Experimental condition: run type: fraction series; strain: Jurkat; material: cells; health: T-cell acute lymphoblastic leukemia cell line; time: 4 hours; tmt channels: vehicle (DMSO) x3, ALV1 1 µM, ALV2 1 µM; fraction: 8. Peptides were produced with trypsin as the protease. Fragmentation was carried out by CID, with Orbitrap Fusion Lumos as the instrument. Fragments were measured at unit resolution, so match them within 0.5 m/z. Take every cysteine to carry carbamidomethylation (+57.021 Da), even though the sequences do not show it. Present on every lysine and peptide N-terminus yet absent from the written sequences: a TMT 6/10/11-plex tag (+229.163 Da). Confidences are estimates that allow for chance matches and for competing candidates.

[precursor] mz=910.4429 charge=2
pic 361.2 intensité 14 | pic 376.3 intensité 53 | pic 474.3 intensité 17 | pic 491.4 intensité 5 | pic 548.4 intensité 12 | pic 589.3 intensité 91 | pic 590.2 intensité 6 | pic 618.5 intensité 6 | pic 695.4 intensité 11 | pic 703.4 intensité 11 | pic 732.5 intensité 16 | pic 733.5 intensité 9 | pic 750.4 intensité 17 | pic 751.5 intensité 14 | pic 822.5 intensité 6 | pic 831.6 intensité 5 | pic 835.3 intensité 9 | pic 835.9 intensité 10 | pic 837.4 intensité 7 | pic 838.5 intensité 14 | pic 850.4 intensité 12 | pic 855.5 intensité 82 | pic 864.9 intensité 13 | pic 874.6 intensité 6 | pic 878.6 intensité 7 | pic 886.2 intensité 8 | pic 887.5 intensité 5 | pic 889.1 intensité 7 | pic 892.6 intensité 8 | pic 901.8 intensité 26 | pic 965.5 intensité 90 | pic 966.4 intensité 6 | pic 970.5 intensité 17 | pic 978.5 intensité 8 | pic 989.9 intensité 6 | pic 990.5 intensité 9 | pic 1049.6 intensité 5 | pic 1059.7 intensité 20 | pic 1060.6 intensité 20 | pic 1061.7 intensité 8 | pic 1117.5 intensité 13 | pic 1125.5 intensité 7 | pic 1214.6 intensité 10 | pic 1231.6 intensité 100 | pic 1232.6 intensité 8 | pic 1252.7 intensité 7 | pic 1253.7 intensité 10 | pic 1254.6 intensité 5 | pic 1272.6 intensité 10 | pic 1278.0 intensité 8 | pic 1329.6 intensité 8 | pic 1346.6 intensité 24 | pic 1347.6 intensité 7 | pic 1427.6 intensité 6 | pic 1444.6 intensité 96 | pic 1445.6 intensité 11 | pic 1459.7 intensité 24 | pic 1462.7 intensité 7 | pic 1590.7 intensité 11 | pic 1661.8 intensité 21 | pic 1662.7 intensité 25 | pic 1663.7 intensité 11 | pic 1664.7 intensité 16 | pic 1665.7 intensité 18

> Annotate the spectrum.
361.2: b1, 376.3: y1, 474.3: b2, 491.4: y2, 548.4: y3, 589.3: b3, 590.2: b3 13C, 695.4: y4, 703.4: b4, 822.5: a5, 837.4: y5-18, 838.5: y5-17, 850.4: b5, 855.5: y5, 901.8: precursor-18^2, 965.5: b6, 966.4: b6 13C, 970.5: y6, 1117.5: y7, 1125.5: b7, 1214.6: y8-17, 1231.6: y8, 1232.6: y8 13C, 1272.6: b8, 1329.6: b9, 1346.6: y9, 1347.6: y9 13C, 1427.6: b10-17, 1444.6: b10, 1445.6: b10 13C, 1459.7: y10

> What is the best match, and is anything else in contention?
MLDNFDCFGDK [confident]